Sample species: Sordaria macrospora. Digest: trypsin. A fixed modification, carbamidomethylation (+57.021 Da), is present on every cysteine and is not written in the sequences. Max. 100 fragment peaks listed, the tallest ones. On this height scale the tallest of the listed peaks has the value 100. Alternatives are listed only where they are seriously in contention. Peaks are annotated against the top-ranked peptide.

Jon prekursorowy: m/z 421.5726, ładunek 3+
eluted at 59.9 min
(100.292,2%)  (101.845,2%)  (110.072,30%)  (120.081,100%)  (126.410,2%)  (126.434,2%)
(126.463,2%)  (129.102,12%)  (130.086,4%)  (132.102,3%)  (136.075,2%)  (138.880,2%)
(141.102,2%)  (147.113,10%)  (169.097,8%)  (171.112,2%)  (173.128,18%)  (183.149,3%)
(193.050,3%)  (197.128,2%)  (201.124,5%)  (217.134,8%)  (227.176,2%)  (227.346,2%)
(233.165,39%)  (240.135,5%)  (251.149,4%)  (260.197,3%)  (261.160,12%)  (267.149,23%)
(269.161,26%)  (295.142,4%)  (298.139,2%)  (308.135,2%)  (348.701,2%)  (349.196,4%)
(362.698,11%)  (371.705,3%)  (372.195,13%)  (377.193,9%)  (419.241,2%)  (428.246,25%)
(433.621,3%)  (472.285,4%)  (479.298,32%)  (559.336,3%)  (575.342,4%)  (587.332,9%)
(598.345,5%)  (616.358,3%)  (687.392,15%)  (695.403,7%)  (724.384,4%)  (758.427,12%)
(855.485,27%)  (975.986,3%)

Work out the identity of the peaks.
y(1) +L (132.102) | y(2) +H (269.161) | y(4) +PI (479.298) | y(5) +H (616.358) | y(6) +A (687.392) | y(7) +A (758.427) | y(8) +P (855.485) | y(8)²⁺ (428.246) | b(2) +IF (261.160) | y(2)-H2O (251.149) | a(2) (233.165) | internal-PA-CO (141.102) | internal-PA (169.097) | internal-PAA (240.135) | internal-FF-CO (267.149) | internal-FF (295.142) | internal-PAAH (377.193) | internal-AHPI (419.241) | internal-PAAHPI (587.332) | imm. H (110.072) | imm. F (120.081)

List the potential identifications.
{"IFFPAAHPIHL": "very strong"}

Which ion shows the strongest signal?
The peak at m/z 120.081 is the ion imm. F, which here means the immonium ion of phenylalanine.

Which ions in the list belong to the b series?
b2.

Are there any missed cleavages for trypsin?
None present.